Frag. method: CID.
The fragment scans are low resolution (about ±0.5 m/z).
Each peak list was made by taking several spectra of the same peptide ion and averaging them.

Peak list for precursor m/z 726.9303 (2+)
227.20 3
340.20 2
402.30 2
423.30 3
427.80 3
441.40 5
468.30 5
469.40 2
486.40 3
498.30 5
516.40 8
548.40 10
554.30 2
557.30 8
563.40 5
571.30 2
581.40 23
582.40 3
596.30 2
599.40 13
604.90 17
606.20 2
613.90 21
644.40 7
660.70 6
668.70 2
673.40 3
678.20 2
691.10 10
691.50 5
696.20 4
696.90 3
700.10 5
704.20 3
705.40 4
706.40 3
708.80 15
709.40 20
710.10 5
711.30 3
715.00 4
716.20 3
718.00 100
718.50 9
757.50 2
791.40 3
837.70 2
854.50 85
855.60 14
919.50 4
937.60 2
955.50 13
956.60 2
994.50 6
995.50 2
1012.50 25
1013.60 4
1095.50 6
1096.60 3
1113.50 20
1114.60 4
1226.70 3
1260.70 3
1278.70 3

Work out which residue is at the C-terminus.
Arginine, written R.

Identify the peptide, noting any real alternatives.
LLITGTPLQNNIR
Confidence: 99%

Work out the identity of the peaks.
402.30	y3
516.40	y4
644.40	y5
757.50	y6
854.50	y7
427.80	y7++
955.50	y8
1012.50	y9
1113.50	y10
557.30	y10++
1226.70	y11
613.90	y11++
227.20	b2
340.20	b3
441.40	b4
599.40	b6
1278.70	b12
994.50	y9-H2O
548.40	y10-H2O++
604.90	y11-H2O++
423.30	b4-H2O
581.40	b6-H2O
791.40	b8-H2O
919.50	b9-H2O
1260.70	b12-H2O
718.00	p-H2O++
582.40	b6-H2O M+1
855.60	y7 M+1
956.60	y8 M+1
1013.60	y9 M+1
1114.60	y10 M+1

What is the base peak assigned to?
The m/z 718.00 peak is p-H2O++, meaning the whole peptide after loss of water.

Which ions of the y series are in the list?
y3, y4, y5, y6, y7, y8, y9, y10 and y11.

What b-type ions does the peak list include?
b2, b3, b4, b6 and b12.

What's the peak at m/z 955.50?
For m/z 955.50, the assignment is y8: the last 8 residues (TPLQNNIR), charge 1+.